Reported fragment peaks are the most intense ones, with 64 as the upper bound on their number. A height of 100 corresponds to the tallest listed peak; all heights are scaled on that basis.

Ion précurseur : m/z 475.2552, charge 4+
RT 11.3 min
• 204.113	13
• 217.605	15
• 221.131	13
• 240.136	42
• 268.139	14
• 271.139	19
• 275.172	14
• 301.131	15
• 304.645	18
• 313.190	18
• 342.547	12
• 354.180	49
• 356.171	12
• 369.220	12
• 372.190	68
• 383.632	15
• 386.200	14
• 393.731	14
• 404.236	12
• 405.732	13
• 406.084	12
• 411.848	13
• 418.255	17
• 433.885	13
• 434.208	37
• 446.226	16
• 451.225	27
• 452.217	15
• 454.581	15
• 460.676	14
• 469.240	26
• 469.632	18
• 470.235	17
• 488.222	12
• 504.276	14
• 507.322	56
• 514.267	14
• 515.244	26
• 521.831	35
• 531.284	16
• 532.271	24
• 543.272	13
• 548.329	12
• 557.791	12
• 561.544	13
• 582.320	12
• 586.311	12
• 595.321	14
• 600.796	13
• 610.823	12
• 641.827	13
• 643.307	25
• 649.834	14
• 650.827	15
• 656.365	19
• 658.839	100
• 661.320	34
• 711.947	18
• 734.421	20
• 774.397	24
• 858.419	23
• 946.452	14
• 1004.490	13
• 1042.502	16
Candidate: EKNPLPSKETIEQEKQ - very high
Modifications: none
Molecular formula: C81H136N22O30
Monoisotopic mass: 1896.9793 Da
Bonds covered: 8 of 15
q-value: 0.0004
Taxon: Mus musculus
Fragment matches:
* 275.17 = y(2)
* 532.27 = y(4)
* 661.32 = y(5)
* 774.40 = y(6)
* 1004.49 = y(8)
* 658.84 = y(11)²⁺
* 372.19 = b(3)
* 469.24 = b(4)
* 582.32 = b(5)
* 386.20 = y(3)-H2O
* 514.27 = y(4)-H2O
* 515.24 = y(4)-NH3
* 643.31 = y(5)-H2O
* 858.42 = y(7)-NH3
* 557.79 = y(9)-H2O²⁺
* 649.83 = y(11)-H2O²⁺
* 240.14 = b(2)-H2O
* 354.18 = b(3)-H2O
* 451.23 = b(4)-H2O
* 452.22 = b(4)-NH3
* 610.82 = b(11)-NH3²⁺
* 313.19 = int PSK
* 446.23 = int SKET
* 656.37 = int PSKETI

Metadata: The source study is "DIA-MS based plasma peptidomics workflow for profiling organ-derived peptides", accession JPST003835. This one is from Mus musculus. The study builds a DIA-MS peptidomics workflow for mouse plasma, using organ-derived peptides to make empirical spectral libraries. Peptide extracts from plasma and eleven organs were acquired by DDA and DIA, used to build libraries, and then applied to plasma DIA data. Data were acquired on peptides that had not been treated with a protease. These spectra were measured on timsTOF HT.